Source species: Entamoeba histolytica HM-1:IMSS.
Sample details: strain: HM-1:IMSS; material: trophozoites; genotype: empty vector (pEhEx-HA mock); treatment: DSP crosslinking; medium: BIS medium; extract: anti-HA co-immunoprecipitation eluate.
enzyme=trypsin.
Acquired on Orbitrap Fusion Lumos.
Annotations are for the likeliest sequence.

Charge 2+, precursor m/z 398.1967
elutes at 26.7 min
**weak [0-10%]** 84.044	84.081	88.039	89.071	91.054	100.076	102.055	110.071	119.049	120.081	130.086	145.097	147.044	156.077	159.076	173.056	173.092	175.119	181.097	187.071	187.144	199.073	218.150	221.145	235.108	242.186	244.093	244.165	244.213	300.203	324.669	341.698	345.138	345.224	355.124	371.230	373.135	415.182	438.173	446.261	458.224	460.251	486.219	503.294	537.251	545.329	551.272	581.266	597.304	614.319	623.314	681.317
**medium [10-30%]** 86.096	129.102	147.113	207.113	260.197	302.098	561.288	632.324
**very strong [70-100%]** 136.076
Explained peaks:
136.076,imm Y
632.324,y6
86.096,imm L/I
207.113,a2
561.288,y5
147.113,y1
260.197,y2
302.098,int DGE
129.102,y1-18
446.261,y4
84.081,imm K-17
373.135,int ADGE
130.086,y1-17
235.108,b2
187.071,int AD
84.044,imm E-18
159.076,int AD-28
102.055,imm E
614.319,y6-18
242.186,y2-18
173.056,int DG
415.182,int DGEI
88.039,imm D
371.230,y3-18
244.093,int ADG
Candidate: YADGEIK [99%]
Modifications: none; Molecular formula: C35H54N8O13; Precursor error: -2.7 ppm; Explained intensity: 81%; Bond coverage: 5 of 6; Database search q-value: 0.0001; Protein: PPi-type phosphoenolpyruvate carboxykinase 1 (PEPCK1, C4LY96); Order not fixed by the main ion series: G4-E5